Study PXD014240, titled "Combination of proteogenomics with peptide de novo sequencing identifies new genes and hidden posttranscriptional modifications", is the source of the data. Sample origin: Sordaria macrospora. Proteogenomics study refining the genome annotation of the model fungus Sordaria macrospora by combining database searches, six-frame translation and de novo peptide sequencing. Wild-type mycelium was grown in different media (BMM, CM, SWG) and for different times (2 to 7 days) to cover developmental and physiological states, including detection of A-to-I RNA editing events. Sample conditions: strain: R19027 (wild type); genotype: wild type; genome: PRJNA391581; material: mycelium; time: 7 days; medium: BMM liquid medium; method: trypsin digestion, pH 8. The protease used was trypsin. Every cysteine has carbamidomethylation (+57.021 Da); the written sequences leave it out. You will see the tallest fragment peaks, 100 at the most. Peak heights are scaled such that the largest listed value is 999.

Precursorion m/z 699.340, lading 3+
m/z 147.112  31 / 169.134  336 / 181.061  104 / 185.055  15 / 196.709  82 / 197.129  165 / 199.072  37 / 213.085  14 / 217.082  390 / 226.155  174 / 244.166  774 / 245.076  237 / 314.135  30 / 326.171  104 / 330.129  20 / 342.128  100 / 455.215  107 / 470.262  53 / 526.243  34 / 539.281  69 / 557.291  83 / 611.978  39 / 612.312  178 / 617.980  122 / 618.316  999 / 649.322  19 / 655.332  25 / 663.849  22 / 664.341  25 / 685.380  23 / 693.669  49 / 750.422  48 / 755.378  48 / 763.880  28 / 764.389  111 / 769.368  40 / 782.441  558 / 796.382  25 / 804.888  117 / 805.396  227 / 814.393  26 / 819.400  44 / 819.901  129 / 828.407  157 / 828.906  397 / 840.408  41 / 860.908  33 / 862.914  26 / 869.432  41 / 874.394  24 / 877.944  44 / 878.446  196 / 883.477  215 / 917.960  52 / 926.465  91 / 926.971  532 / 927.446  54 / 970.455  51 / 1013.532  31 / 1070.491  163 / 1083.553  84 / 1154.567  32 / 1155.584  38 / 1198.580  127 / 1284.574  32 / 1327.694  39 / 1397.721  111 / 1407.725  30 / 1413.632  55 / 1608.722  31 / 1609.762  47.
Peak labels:
y1+ 147.112
y2+ 244.166
y4+ 470.262
y5+ 557.291
y6+ 685.380
y7+ 782.441
y8+ 883.477
y10+ 1083.553
y11+ 1198.580
y12++ 663.849
y13+ 1397.721
y14++ 763.880
y15++ 828.407
y16++ 877.944
y17++ 926.465
y17+++ 617.980
b2+ 245.076
b3+ 342.128
y2-H2O+ 226.155
y5-H2O+ 539.281
y12-NH3++ 655.332
y14-NH3++ 755.378
y15-H2O++ 819.400
y15-NH3++ 819.901
y16-NH3++ 869.432
y17-NH3++ 917.960
b15-H2O+ 1608.722
b15-H2O++ 804.888
a2+ 217.082
a3+ 314.135
precursor-NH3+++ 693.669
int. PV-CO 169.134
int. PV 197.129
int. EPV 326.171
int. EEA 330.129
int. EPVE 455.215
b15-H2O++ isotope 805.396
Possible identities: {"DEPVEEAKDAETPKSPEPK": "99%"}
Modified residues: none | Calculated mass: 2094.9957 Da | Intensity explained: 58% | Bond coverage: 15 of 18 | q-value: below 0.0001 | Source protein: Protein transport protein SEC31 (SMACR_06728, A0A8S8ZL78) | Residues: 455-473 | Species: Sordaria macrospora | Measured neutral mass: 2094.998 Da